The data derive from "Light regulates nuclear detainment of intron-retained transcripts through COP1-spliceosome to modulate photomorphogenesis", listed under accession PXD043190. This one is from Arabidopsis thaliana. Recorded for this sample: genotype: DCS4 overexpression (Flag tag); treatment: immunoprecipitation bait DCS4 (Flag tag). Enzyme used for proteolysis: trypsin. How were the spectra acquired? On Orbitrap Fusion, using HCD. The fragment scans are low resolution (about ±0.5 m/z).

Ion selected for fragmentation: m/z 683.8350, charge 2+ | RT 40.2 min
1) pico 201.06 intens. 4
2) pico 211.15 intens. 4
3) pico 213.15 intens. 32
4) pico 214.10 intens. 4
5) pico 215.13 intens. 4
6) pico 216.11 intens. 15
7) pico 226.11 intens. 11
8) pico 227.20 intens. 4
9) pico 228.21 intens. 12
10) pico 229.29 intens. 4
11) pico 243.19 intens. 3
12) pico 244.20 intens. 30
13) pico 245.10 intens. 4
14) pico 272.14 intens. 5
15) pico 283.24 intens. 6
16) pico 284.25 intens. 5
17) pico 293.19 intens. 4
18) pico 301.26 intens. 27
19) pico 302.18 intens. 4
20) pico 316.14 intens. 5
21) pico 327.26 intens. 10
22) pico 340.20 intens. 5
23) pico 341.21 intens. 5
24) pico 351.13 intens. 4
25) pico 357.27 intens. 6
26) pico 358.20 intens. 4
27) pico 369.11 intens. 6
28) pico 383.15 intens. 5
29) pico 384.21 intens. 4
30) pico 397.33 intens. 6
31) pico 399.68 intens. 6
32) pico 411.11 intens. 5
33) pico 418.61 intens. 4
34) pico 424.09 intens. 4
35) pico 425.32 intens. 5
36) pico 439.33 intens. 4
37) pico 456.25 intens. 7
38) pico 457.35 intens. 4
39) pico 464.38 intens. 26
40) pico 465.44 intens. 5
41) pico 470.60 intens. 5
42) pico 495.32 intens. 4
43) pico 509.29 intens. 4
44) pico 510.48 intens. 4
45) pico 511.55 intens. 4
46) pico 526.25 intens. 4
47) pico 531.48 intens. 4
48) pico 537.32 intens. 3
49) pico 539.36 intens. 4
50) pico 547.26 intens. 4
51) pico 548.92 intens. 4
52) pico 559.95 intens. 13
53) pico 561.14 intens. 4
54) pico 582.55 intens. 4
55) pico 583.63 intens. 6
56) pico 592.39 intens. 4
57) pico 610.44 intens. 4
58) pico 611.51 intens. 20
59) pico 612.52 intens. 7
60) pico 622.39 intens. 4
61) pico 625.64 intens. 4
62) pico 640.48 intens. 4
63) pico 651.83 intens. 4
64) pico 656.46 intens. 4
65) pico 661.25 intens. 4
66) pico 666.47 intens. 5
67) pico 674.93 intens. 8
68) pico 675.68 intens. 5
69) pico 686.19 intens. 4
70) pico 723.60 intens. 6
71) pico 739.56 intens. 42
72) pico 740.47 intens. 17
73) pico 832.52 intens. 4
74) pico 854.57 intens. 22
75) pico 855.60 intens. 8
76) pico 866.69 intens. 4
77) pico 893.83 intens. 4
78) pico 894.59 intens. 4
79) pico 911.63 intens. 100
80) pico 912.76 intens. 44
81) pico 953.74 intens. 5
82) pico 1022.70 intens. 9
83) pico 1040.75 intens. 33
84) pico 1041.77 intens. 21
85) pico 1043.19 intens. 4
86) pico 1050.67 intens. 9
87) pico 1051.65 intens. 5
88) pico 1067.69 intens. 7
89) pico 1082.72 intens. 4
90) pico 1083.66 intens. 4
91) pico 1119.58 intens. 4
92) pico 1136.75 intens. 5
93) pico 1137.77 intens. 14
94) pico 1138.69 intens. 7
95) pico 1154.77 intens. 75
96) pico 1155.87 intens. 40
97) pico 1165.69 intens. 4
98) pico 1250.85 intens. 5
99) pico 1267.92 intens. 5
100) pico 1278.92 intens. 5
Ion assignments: y2+ at 244.20 | y3+ at 301.26 | y4+ at 464.38 | y5+ at 611.51 | y7+ at 739.56 | y8+ at 854.57 | y9+ at 911.63 | y10+ at 1040.75 | y11+ at 1154.77 | b2+ at 213.15 | b3+ at 327.26 | y2-H2O+ at 226.11 | y9-NH3+ at 894.59 | y10-H2O+ at 1022.70 | y11-H2O+ at 1136.75 | y11-NH3+ at 1137.77 | b4-NH3+ at 439.33 | b5-H2O+ at 495.32 | b6-H2O+ at 610.44 | y4+ 13C at 465.44 | y5+ 13C at 612.52 | y7+ 13C at 740.47 | y8+ 13C at 855.60 | y9+ 13C at 912.76 | y10+ 13C at 1041.77 | y11-NH3+ 13C at 1138.69 | y11+ 13C at 1155.87
Putative IDs:
- VLNEGDGAFYGPK, very strong, 99%
Modifications: none
Elemental formula: C62H91N15O20
Bond coverage: 9 of 12
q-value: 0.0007
Cleavage: one end was not made by the enzyme
Order taken from the database: V1-L2, G7-A8, P12-K13